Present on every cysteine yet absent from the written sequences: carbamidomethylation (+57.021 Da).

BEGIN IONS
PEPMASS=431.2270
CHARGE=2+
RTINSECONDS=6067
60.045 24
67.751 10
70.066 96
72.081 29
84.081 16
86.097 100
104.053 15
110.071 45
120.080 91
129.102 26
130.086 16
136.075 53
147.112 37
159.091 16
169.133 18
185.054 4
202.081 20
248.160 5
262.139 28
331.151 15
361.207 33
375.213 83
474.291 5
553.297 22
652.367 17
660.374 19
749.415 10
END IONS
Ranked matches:
#1 SNWLVDK (prob. 99%)
Mods: none | Monoisotopic mass: 860.4392 Da | Backbone bonds with an ion: 5 of 6 | From protein: Acetyl-coenzyme A carboxylase carboxyl transferase subunit beta (accD, Q88LD9) | Location: 2-8 | Neutral mass: 860.439 Da | Stretches of unproven order: S1-N2
Fragment matches:
60.045,a1
72.081,imm(V)
84.081,imm(K-NH3)
86.097,imm(L/I)
129.102,y1-H2O
130.086,y1-NH3
147.112,y1
159.091,imm(W)
185.054,b2-NH3
202.081,b2
262.139,y2
361.207,y3
474.291,y4
660.374,y5

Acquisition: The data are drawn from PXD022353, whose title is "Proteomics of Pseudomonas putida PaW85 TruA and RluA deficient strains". The sample comes from Pseudomonas putida KT2440. The sample: strain: PaW85 (KT2440 isogenic); material: whole cells; genotype: truA deletion; medium: M9 glucose + casamino acids; time: mid-log phase. Peptides were produced with trypsin as the protease. Data acquired on LTQ Orbitrap XL.